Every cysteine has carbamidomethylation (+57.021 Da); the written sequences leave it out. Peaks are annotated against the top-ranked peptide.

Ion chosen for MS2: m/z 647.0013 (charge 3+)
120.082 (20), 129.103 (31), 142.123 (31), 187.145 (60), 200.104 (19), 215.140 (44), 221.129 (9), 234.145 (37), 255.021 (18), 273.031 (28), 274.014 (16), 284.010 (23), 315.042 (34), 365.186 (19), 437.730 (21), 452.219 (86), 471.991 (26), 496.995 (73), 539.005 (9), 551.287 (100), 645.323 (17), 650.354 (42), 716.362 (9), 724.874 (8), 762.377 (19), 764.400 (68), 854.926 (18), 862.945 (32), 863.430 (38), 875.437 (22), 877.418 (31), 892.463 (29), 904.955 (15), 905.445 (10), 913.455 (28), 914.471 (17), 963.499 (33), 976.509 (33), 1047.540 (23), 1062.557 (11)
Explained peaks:
120.082 → immonium F
129.103 → y1-H2O
187.145 → a2
200.104 → internal-AQ
215.140 → b2
234.145 → y2
365.186 → y3
437.730 → y8-H2O++
452.219 → y4
551.287 → y5
645.323 → b11++
650.354 → y6
716.362 → y13-NH3++
724.874 → y13++
764.400 → y7
862.945 → y15++
875.437 → y8-NH3
892.463 → y8
904.955 → y16-NH3++
913.455 → y16++
963.499 → y9
976.509 → b8
1047.540 → b9
1062.557 → y10
Peptide call: ITFEKEEVAQNVVSMSK
Certainty: 99%
Competing matches: none in contention
Modified residues: none; Calculated mass: 1937.9768 Da; Precursor error: +2.7 ppm; Cleavages seen: 12 of 16; Protein match: N-myc-interactor (NMI, Q13287); Protein positions: 107-123; Taxon: Homo sapiens; Neutral mass: 1937.982 Da; Order not fixed by the main ion series: F3-E4, K5-E7, S16-K17

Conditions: Organism of origin: Homo sapiens. The experiment used HCD for fragmentation.